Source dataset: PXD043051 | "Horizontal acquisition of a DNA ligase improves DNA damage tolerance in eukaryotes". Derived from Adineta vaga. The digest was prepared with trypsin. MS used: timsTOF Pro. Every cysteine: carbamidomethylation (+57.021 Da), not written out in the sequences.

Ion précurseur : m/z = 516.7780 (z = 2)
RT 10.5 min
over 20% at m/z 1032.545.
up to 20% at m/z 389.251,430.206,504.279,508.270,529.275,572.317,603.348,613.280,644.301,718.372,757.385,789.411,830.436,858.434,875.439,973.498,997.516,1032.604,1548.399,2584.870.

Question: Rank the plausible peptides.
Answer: SRADVDLTR
Est. probability: 99%
Not ruled out: none close

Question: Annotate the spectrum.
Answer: y3 at 389.251, b4 at 430.206, y4 at 504.279, b5 at 529.275, y5 at 603.348, b6 at 644.301, y6 at 718.372, b7 at 757.385, y7 at 789.411, a8 at 830.436, b8 at 858.434, precursor at 1032.545

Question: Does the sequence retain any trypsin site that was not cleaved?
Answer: 1 missed, following R2.

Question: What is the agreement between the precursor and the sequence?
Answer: m/z calculated: 516.7753. Resulting error: +5.3 ppm.

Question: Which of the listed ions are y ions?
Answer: y3, y4, y5, y6 and y7.